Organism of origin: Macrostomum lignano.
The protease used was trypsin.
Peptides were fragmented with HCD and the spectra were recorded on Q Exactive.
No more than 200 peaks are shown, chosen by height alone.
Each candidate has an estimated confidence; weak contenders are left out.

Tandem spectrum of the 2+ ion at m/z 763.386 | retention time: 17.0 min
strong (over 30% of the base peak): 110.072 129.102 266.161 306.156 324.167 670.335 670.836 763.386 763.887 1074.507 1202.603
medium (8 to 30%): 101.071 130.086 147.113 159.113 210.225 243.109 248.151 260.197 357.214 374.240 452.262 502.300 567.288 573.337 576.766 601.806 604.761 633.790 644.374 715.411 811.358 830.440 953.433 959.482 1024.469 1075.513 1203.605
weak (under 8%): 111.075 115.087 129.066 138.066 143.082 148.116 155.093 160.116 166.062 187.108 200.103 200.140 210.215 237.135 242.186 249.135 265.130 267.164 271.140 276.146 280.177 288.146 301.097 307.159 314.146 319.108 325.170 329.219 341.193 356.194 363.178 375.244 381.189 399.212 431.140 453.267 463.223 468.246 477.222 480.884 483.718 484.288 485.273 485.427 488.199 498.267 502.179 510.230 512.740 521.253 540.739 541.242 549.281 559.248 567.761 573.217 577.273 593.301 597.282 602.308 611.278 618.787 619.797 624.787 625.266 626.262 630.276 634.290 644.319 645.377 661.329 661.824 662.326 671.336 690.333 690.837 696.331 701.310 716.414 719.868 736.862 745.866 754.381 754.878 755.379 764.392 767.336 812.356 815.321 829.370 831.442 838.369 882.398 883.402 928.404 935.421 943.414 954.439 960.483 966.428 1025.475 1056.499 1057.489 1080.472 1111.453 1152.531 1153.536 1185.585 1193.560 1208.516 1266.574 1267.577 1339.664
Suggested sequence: SVHKDEDAAAQNIK
Estimated confidence: 0.99
Modified residues: none | Formula: C63H104N20O24 | Calculated mass: 1524.7532 Da | Matched intensity: 86% | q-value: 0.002 | Precursor neutral mass: 1524.757 Da
Ions assigned: 110.072 (immonium H) | 670.335 (y12^2) | 324.167 (b3) | 763.386 (parent^2) | 1074.507 (y10) | 306.156 (b3-H2O) | 266.161 (int HK) | 763.887 (parent^2 M+1) | 129.102 (y1-H2O) | 670.836 (y12^2 M+1) | 1202.603 (y11) | 147.113 (y1) | 374.240 (y3) | 260.197 (y2) | 715.411 (y7) | 1075.513 (y10 M+1) | 573.337 (y5) | 159.113 (a2) | 452.262 (b4) | 130.086 (y1-NH3) | 1203.605 (y11 M+1) | 1024.469 (b10) | 959.482 (y9) | 567.288 (b5) | 830.440 (y8) | 601.806 (y11^2) | 644.374 (y6) | 502.300 (y4) | 953.433 (b9) | 811.358 (b7) | 633.790 (b12^2) | 243.109 (int QN) | 357.214 (y3-NH3) | 101.071 (immonium Q) | 576.766 (b11^2) | 634.290 (b12^2 M+1) | 314.146 (int AQN) | 200.103 (int AQ) | 485.273 (y4-NH3) | 661.824 (y12-NH3^2) | 1152.531 (b11) | 1267.577 (b12 M+1) | 477.222 (b9^2) | 1056.499 (y10-H2O) | 754.381 (parent-H2O^2) | 325.170 (b3 M+1) | 381.189 (int HKD) | 1266.574 (b12) | 882.398 (b8) | 661.329 (y12-H2O^2) | 754.878 (parent-H2O^2 M+1) | 512.740 (b10^2) | 696.331 (b6) | 690.333 (b13^2) | 187.108 (b2) | 237.135 (int VH) | 1057.489 (y10-NH3) | 716.414 (y7 M+1) | 719.868 (y13^2) | 954.439 (b9 M+1) | 960.483 (y9 M+1) | 602.308 (y11^2 M+1) | 831.442 (y8 M+1) | 549.281 (b5-H2O) | 764.392 (parent^2 M+2) | 307.159 (b3-H2O M+1) | 1153.536 (b11 M+1) | 111.075 (immonium H M+1) | 484.288 (y4-H2O) | 1339.664 (y12) | 375.244 (y3 M+1) | 662.326 (y12-NH3^2 M+1) | 1025.475 (b10 M+1) | 267.164 (int HK M+1) | 1185.585 (y11-NH3) | 645.377 (y6 M+1) | 271.140 (int AAQ) | 242.186 (y2-H2O) | 671.336 (y12^2 M+2) | 356.194 (int QNI) | 488.199 (int KDED) | 812.356 (b7 M+1) | 935.421 (b9-H2O) | 431.140 (int DEDA) | 510.230 (int HKDE) | 115.087 (int AA-CO) | 883.402 (b8 M+1) | 160.116 (a2 M+1) | 624.787 (b12-H2O^2) | 567.761 (b11-H2O^2) | 143.082 (int AA) | 755.379 (parent-H2O^2 M+2) | 690.837 (b13^2 M+1) | 453.267 (b4 M+1) | 148.116 (y1 M+1)